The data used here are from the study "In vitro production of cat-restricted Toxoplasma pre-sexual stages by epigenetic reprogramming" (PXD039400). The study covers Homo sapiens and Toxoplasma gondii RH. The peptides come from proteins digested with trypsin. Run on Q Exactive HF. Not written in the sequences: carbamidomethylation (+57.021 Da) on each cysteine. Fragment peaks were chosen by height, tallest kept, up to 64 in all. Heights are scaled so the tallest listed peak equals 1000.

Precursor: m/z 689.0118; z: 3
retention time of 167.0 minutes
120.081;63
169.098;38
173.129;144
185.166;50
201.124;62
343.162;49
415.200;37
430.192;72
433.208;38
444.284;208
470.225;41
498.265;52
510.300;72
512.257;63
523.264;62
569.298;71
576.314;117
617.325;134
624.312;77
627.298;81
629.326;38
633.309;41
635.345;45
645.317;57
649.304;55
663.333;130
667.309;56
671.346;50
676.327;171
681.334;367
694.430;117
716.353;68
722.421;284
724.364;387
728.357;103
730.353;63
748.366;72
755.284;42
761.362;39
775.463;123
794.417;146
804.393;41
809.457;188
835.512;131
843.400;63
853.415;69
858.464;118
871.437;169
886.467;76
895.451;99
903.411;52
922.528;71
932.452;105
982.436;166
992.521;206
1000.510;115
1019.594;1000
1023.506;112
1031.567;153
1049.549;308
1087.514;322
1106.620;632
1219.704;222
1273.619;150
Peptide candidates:
1. VLPAYTFSVSEFPEKDVH (prob. 85%)
2. something else (prob. 15%)
Modifications: none | Monoisotopic mass: 2064.0204 Da | Precursor mass error: -3.3 ppm | Cleavages seen: 7 of 17 | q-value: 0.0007 | Cleavage: one end was not made by the enzyme | Residues the ladder does not order: V1-Y5, T6-F7, S8-V9, S10-E11, K15-H18
Marked peaks: 724.364 y6 | 1087.514 y9 | 871.437 y7 | 1273.619 y11 | 627.298 y5 | 853.415 y7-H2O | 120.081 imm F | 498.265 y4 | 185.166 a2 | 761.362 y13^2